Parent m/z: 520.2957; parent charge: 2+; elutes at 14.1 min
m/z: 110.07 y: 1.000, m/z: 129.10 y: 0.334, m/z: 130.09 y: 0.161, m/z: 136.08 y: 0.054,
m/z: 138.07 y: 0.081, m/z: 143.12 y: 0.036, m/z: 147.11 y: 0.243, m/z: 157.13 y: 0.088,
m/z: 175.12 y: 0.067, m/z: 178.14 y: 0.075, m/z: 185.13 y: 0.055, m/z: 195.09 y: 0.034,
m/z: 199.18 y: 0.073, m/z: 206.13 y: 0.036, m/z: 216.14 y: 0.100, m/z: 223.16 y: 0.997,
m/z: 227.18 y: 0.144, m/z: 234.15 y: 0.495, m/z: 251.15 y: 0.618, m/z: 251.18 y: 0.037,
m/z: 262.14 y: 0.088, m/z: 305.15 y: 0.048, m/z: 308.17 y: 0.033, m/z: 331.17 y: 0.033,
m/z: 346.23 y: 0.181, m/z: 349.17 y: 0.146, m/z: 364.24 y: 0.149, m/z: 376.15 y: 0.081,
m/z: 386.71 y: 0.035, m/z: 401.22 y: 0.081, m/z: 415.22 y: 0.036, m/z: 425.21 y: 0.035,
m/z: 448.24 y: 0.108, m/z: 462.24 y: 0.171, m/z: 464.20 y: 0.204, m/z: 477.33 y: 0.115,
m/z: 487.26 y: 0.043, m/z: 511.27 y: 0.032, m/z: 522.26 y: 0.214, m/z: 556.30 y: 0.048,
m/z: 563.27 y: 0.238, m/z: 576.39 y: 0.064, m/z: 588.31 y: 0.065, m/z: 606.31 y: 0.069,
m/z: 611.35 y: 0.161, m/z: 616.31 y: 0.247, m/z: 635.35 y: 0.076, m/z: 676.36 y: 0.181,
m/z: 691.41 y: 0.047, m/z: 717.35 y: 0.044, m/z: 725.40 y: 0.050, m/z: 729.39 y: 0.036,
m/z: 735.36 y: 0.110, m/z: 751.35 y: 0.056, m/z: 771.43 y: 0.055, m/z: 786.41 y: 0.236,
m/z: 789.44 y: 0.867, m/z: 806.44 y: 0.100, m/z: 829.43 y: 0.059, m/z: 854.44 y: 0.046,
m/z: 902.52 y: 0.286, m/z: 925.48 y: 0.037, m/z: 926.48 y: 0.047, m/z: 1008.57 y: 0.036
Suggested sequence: HILIVDDSK (0.99)
PTMs: none | Precursor mass error: +5.7 ppm | Backbone bonds with an ion: 8 of 8 | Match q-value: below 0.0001 | From protein: Response regulator (C3Y92_05205, A0A4P6HHR8) | Precursor neutral mass: 1038.577 Da | Order taken from the database: none
Fragment ions: 110.07 H immonium | 223.16 a_2 | 789.44 y_7 | 251.15 b_2 | 234.15 y_2 | 129.10 y_1-H2O | 902.52 y_8 | 147.11 y_1 | 563.27 y_5 | 464.20 y_4 | 346.23 b_3-H2O | 676.36 y_6 | 130.09 y_1-NH3 | 364.24 b_3 | 349.17 y_3 | 227.18 internal-IL | 216.14 y_2-H2O | 806.44 b_7 | 199.18 internal-IL-CO | 576.39 b_5 | 771.43 y_7-H2O | 691.41 b_6 | 386.71 y_7-NH3++ | 331.17 y_3-H2O
Probable second peptide in the scan: RTATGEIGHLPYDK (3+, m/z 519.94): 262.14 y_2 | 425.21 y_3 | 487.26 b_5 | 522.26 y_4 | 616.31 b_6 | 635.35 y_5 | 729.39 b_7 | 786.41 b_8 | 829.43 y_7

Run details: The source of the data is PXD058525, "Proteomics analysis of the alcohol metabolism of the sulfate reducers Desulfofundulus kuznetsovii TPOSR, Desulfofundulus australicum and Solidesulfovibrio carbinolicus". Proteins were digested with trypsin. MS/MS on Orbitrap Exploris 480, fragmentation by HCD.